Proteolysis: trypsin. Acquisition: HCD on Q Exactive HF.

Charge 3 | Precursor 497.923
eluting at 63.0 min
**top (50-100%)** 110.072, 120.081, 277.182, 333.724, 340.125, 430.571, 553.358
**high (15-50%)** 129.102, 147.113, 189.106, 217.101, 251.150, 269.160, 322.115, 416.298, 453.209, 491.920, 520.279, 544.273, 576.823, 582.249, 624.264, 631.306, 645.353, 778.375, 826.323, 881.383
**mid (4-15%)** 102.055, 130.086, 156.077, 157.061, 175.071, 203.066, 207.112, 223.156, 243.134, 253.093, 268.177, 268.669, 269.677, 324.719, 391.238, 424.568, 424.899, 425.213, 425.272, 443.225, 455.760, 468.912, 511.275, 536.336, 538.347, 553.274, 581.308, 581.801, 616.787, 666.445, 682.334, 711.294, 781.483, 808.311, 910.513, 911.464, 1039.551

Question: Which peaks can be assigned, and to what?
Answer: [(147.113, "y1 +K"), (416.298, "y3 +RL"), (553.358, "y4 +H"), (277.182, "y4++"), (666.445, "y5 +I"), (333.724, "y5++"), (391.238, "y6++ +D"), (910.513, "y7 +E"), (455.760, "y7++"), (1039.551, "y8 +E"), (520.279, "y8++"), (576.823, "y9++ +L"), (645.353, "y10++ +H"), (430.571, "y10+++"), (468.912, "y11+++ +D"), (203.066, "b2 +SD"), (340.125, "b3 +H"), (453.209, "b4 +L"), (582.249, "b5 +E"), (711.294, "b6 +E"), (826.323, "b7 +D"), (616.787, "b10++ +IHR"), (129.102, "y1-H2O"), (130.086, "y1-NH3"), (536.336, "y4-NH3"), (268.669, "y4-NH3++"), (511.275, "y8-H2O++"), (322.115, "b3-H2O"), (808.311, "b7-H2O"), (175.071, "a2"), (425.213, "a4"), (491.920, "p-H2O+++"), (223.156, "int. HL-CO"), (243.134, "int. LE"), (251.150, "int. HL"), (253.093, "int. DH"), (102.055, "imm. E"), (110.072, "imm. H")]

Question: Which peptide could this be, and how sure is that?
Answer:
- SDHLEEDIHRLK (99%)